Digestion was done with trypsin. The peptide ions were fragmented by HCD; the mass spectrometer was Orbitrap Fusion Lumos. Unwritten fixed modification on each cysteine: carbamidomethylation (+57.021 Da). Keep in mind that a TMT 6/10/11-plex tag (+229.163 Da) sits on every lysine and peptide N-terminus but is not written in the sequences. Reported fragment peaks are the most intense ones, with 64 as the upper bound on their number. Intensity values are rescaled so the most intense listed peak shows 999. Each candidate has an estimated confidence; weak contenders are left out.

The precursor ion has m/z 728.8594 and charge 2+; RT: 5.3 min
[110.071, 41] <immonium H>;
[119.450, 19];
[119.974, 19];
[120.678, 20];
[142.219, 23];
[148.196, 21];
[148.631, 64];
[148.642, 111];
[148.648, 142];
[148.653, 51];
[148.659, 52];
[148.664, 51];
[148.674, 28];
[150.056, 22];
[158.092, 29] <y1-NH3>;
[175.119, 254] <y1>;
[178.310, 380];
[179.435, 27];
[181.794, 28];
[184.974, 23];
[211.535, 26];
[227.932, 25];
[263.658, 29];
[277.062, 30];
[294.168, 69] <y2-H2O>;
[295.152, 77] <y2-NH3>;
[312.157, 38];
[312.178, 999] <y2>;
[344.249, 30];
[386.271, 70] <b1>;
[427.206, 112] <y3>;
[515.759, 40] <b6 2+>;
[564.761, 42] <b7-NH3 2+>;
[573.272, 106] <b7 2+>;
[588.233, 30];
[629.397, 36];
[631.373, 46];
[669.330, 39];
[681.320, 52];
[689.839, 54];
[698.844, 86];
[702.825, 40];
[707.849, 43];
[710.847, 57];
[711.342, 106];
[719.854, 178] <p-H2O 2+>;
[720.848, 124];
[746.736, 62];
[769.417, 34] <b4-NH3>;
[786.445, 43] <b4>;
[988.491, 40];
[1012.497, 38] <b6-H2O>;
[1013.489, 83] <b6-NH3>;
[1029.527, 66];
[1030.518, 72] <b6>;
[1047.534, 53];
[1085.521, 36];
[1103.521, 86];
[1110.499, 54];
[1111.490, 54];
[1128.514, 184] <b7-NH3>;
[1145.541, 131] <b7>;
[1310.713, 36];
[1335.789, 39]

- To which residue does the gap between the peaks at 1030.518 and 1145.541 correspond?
  Difference 115.023, in line with aspartate (D) (residue mass 115.027).

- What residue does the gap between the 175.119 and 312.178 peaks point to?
  They sit 137.059 apart, and that matches histidine (H) (residue mass 137.059).

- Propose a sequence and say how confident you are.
  RERDEDDHR (95%)

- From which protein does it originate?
  Peptidyl-prolyl cis-trans isomerase CYP59 (CYP59, Q6Q151), residues 471 to 479; number of other genes with the same peptide: 4.